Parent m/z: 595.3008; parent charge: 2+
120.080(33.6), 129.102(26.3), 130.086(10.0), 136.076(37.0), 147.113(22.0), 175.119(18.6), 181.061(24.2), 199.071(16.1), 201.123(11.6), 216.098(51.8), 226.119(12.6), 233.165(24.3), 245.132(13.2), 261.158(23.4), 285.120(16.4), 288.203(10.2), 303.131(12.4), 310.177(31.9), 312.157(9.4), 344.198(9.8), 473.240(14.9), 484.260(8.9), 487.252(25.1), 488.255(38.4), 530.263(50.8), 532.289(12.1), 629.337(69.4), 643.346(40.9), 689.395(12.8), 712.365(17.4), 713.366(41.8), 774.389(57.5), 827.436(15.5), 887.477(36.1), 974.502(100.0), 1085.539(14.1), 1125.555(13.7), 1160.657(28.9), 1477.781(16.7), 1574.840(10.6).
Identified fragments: 974.502 (y8+); 774.389 (y6+); 216.098 (b2+); 530.263 (y4+); 643.346 (y5+); 136.076 (imm(Y)); 887.477 (y7+); 310.177 (y2+); 129.102 (y1-H2O+); 147.113 (y1+); 285.120 (b3-H2O+); 199.071 (b2-NH3+); 473.240 (y3+); 1085.539 (y9-NH3+); 245.132 (internal-LM); 303.131 (b3+); 201.123 (internal-SL); 130.086 (y1-NH3+)
Ranked matches:
- SQSLMLGYYK (secure)
Modified residues: none | Chemical formula: C54H84N12O16S | Monoisotopic mass: 1188.5849 Da | Mass error: +1.8 ppm | Share of listed intensity explained: 54% | Bonds covered: 8 of 9 | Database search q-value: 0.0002 | Precursor neutral mass: 1188.587 Da

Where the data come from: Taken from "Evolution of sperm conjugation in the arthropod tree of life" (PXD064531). Conditions of this sample: organism: Cuerna striata; material: spermatostyles (pooled from several males); extract: SDS-PAGE gel slice, in-gel tryptic digest; fraction: gel slice 2. The sample was digested using trypsin. Acquired on Orbitrap Fusion Lumos.